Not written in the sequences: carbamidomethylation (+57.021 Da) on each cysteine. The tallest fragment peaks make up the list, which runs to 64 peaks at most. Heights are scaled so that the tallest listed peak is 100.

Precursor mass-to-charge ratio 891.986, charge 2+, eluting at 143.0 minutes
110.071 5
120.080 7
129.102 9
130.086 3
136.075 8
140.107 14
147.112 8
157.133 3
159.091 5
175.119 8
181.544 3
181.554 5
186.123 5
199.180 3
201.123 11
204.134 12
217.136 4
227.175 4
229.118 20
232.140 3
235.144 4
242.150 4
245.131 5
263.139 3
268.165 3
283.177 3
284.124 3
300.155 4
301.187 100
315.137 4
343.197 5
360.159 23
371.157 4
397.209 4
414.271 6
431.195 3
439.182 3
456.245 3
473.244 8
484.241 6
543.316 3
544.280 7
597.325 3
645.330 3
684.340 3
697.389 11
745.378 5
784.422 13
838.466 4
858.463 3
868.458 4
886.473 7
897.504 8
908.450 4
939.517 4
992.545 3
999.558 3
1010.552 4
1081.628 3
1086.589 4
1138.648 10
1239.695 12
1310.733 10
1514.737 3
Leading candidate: DIMLATGK(+56.03)LSPDAIPGK, probability 0.90
PTMs: propionylation on K8 | Chemical formula: C79H135N19O25S | Calculated monoisotopic mass: 1781.9597 Da | Bond coverage: 13 of 16 | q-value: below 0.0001
Fragment assignments:
  147.11 y1 +K
  204.13 y2 +G
  301.19 y3 +P
  414.27 y4 +I
  697.39 y7 +PDA
  784.42 y8 +S
  897.50 y9 +L
  1081.63 y10 +K(+56.03)
  1138.65 y11 +G
  1239.70 y12 +T
  1310.73 y13 +A
  229.12 b2 +DI
  360.16 b3 +M
  473.24 b4 +L
  544.28 b5 +A
  645.33 b6 +T
  886.47 b8 +GK(+56.03)
  999.56 b9 +L
  1086.59 b10 +S
  129.10 y1-H2O
  130.09 y1-NH3
  186.12 y2-H2O
  283.18 y3-H2O
  684.34 b7-H2O
  868.46 b8-H2O
  201.12 a2
  217.14 int(IM-CO)
  242.15 int(GK(+56.03))
  245.13 int(IM)
  268.17 int(IPG)
  284.12 int(PDA)
  300.16 int(DAI)
  343.20 int(TGK(+56.03))
  371.16 int(SPDA)
  397.21 int(PDAI)

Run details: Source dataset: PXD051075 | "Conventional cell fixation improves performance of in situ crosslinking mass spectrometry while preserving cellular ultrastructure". The study's record names Escherichia coli and Homo sapiens. Experimental condition: strain: A549; material: cells; treatment: 4% formaldehyde fixation; dose: 1 mM labeling reagent; time: 30 min labeling; medium: Ham's F-12K with 10% FBS. Proteins were subjected to digestion with trypsin. The spectra come from Orbitrap Eclipse, and fragmentation was by HCD.